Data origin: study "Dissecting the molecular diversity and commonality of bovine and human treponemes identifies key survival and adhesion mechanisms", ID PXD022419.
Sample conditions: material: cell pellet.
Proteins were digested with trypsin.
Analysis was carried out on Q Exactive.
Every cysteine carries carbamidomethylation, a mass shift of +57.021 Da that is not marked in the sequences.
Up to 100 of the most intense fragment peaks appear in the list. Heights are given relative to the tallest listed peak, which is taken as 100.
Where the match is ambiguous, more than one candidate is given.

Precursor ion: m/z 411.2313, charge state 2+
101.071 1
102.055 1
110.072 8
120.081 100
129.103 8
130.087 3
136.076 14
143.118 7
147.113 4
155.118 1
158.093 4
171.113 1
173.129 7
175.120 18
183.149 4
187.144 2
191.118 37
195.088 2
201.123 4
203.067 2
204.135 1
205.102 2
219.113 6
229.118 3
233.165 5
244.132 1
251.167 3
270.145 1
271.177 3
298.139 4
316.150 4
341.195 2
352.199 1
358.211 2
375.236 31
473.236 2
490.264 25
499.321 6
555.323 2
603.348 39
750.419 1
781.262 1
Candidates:
1) AFLDSIR 99%
Formula: C37H60N10O11
Explained intensity: 78%
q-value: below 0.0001
Neutral mass: 820.448 Da
Annotated peaks:
175.120: y1
375.236: y3
490.264: y4
603.348: y5
750.419: y6
219.113: b2
158.093: y1-NH3
271.177: y2-NH3
358.211: y3-NH3
473.236: y4-NH3
191.118: a2
173.129: SI-CO internal
201.123: SI internal
203.067: DS internal
229.118: LD internal
298.139: LDS-H2O internal
316.150: LDS internal
120.081: F immonium